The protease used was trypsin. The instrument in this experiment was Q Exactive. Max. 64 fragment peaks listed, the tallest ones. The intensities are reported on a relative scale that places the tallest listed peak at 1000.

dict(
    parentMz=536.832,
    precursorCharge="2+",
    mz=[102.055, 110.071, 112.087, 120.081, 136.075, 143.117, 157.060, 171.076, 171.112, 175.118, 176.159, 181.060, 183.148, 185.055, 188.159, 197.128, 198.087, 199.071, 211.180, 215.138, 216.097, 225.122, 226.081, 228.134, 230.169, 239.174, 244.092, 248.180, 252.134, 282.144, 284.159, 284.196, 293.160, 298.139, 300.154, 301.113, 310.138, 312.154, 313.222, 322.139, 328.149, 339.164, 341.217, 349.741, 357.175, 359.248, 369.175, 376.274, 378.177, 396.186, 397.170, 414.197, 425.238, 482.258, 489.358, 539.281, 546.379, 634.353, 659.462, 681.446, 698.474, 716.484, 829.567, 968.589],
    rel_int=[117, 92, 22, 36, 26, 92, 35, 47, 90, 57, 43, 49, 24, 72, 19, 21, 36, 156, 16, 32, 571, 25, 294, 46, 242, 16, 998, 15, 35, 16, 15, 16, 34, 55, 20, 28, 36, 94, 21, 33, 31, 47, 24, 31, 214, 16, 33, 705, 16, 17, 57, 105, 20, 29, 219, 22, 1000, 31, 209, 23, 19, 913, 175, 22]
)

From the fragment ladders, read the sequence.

For the precursor at m/z 536.832 in charge state 2+, the neutral mass is 1071.649 Da.

Series: y; read from: C-terminus; start: water plus a proton (19.018):
y1 376.274: +357.256 = K(+229.16)
y2 489.358: +113.084 = L/I
y3 546.379: +57.021 = G
y4 659.462: +113.083 = L/I
y5 716.484: +57.022 = G
y6 829.567: +113.083 = L/I
Mass difference, last y ion to MH+: 243.09 = a gap (could be D + Q, or E + N, or G + W, in either order)

For the b series, read from the N-terminus and start from a proton (1.007):
b2 244.092: +243.085 = a gap (could be D + Q, or E + N, or G + W, in either order)
b3 357.175: +113.083 = L/I
b4 414.197: +57.022 = G

Sequence with mass gaps: {243.085}LGLGLK[+229.1629]. Mass does not tell L from I, so L stands for either.

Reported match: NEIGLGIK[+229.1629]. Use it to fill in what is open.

NE accounts for the 243.085 gap (calc. 243.086).
Calculated mass 1071.649 Da; observed 1071.649 Da.

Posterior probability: 0.99
Ions assigned: 102.055 (Imm-E), 143.117 (int. IG-CO), 171.112 (int. IG), 216.097 (a2), 226.081 (b2-H2O), 228.134 (int. GLG), 230.169 (cleaved tag), 244.092 (b2), 282.144 (int. EIG-H2O), 284.196 (int. IGL), 300.154 (int. EIG), 339.164 (b3-H2O), 341.217 (int. IGLG), 357.175 (b3), 359.248 (y1-NH3), 376.274 (y1), 396.186 (b4-H2O), 397.170 (b4-NH3), 414.197 (b4), 489.358 (y2), 546.379 (y3), 659.462 (y4), 716.484 (y5), 829.567 (y6)